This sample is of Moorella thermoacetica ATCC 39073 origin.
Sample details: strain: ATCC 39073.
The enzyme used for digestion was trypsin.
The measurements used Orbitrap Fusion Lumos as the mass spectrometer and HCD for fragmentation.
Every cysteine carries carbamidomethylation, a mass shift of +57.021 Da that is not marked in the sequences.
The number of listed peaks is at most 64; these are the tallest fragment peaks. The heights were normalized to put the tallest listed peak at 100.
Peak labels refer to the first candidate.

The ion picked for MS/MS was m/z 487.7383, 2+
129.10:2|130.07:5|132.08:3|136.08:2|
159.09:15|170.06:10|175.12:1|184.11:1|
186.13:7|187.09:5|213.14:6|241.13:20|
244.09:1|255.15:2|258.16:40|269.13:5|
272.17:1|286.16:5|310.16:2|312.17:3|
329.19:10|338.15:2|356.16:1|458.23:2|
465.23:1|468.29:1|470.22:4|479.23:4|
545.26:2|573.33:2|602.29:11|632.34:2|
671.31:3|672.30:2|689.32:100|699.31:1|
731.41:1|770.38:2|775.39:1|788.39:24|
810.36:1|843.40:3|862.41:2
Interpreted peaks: 159.09: imm(W), 175.12: y1, 255.15: y2-NH3, 258.16: a2, 272.17: y2, 286.16: b2, 312.17: y3-NH3, 329.19: y3, 458.23: y4, 479.23: precursor-NH3++, 545.26: y5, 602.29: y6, 671.31: y7-H2O, 672.30: y7-NH3, 689.32: y7, 770.38: y8-H2O, 788.39: y8
Peptide: WVSGSEGPR (firm)
PTMs: none
Mass error: +0.3 ppm
Share of listed intensity explained: 71%
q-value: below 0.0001
Protein match: Methyl-viologen-reducing hydrogenase, delta subunit (MOTE_12190, A0A1J5NL76)
Organism: Neomoorella thermoacetica
Measured neutral mass: 973.462 Da
Order not fixed by the main ion series: none